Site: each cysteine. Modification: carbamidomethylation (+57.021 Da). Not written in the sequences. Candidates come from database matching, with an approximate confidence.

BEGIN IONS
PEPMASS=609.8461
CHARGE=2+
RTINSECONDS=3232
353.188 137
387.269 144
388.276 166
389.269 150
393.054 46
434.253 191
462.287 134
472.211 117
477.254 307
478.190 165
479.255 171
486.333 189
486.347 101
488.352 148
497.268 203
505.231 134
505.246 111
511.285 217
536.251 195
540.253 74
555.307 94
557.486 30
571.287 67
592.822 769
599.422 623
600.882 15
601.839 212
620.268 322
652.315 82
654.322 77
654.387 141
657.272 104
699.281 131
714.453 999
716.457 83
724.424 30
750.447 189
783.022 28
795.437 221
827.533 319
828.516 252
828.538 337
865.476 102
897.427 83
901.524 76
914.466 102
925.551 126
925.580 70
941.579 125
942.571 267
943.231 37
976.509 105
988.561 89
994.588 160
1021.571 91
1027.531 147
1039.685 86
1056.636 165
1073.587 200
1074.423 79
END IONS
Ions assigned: 387.269 -> y3, 486.333 -> y4, 599.422 -> y5, 714.453 -> y6, 827.533 -> y7, 941.579 -> y8, 505.246 -> b4, 620.268 -> b5, 462.287 -> y8-H2O^2, 914.466 -> b8-NH3, 1027.531 -> b9-NH3, 828.538 -> y7+i
Plausible peptides:
1) YNNLDIVVIR: 0.99
Calculated mass: 1217.6768 Da; Mass error: +0.7 ppm; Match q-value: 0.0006; From protein: Isopropylmalate dehydrogenase-like domain-containing protein (CHLRE_17g728800v5, A8J6V1); Residues: 155-164; Protein's organism: Chlamydomonas reinhardtii; Neutral mass: 1217.678 Da; Stretches of unproven order: Y1-N2, V8-R10

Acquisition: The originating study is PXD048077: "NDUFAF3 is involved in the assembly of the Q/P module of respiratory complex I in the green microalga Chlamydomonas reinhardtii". The origin of the sample is Chlamydomonas reinhardtii. Conditions of this sample: material: purified mitochondria; extract: immunoprecipitation eluate. The protease used was trypsin. The mass spectrometer used for acquisition was Q Exactive.